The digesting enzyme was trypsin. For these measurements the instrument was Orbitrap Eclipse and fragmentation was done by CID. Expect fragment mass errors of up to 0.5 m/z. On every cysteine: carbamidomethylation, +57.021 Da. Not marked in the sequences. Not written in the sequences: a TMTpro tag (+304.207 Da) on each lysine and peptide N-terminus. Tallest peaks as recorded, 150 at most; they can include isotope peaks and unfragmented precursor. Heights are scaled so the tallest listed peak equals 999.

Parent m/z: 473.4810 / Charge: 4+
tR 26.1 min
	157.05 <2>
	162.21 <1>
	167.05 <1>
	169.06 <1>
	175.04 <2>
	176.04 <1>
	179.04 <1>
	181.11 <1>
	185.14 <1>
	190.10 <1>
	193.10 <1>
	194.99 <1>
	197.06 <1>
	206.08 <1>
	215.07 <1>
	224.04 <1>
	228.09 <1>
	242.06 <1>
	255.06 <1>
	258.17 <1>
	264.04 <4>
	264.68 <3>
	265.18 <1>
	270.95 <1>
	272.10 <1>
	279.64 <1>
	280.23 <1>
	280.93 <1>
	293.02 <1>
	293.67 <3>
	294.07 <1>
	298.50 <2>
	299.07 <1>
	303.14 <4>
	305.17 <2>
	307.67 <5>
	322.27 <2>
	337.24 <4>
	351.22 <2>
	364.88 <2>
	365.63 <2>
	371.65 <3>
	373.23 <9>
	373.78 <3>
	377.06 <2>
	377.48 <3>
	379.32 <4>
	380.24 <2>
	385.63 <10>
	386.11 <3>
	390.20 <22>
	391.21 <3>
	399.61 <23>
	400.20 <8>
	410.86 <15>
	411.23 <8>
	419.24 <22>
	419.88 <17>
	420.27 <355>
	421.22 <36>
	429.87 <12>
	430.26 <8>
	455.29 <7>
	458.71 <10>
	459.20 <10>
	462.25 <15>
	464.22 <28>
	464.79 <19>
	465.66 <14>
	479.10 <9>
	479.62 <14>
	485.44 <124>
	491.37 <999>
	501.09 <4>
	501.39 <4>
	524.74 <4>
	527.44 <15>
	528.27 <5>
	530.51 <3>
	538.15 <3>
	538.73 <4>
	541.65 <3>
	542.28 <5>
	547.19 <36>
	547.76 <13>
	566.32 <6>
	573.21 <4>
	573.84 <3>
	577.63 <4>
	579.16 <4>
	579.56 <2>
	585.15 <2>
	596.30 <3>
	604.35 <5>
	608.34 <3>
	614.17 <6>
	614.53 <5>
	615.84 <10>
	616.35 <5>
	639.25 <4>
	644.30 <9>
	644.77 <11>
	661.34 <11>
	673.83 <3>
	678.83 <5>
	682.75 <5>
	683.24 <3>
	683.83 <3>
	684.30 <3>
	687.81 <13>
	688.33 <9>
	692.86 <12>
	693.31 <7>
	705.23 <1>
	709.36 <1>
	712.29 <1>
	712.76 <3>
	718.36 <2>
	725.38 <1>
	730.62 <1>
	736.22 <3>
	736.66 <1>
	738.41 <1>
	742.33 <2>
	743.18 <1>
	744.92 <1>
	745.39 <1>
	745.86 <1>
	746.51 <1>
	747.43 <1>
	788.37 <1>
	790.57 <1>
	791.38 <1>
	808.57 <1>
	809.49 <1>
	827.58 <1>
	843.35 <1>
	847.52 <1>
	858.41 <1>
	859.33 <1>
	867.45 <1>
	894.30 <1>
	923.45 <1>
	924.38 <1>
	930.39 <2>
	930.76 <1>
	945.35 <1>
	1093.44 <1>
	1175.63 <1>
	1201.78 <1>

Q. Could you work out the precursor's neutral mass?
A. The m/z less the proton mass (1.00728), all multiplied by 4, is 1889.895 Da.

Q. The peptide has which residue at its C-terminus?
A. R, arginine.

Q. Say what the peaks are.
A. 390.20: y(3); 547.19: y(9) 2+; 491.37: y(13) 3+; 420.27: b(1); 399.61: b(5) 2+; 485.44: y(13)-H2O 3+; 391.21: y(3) isotope; 421.22: b(1) isotope

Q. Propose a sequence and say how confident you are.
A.
- DPSGHYSTQSHSQR	0.99

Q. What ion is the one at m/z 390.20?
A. The peak at m/z 390.20 is assigned to y(3), which represents the last 3 residues (SQR), charge 1+.

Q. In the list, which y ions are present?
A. y3, y9 and y13.

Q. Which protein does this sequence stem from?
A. Peptidase S33 tripeptidyl aminopeptidase-like C-terminal domain-containing protein (KY5_5291c, A0A291QF19), residues 378 to 391.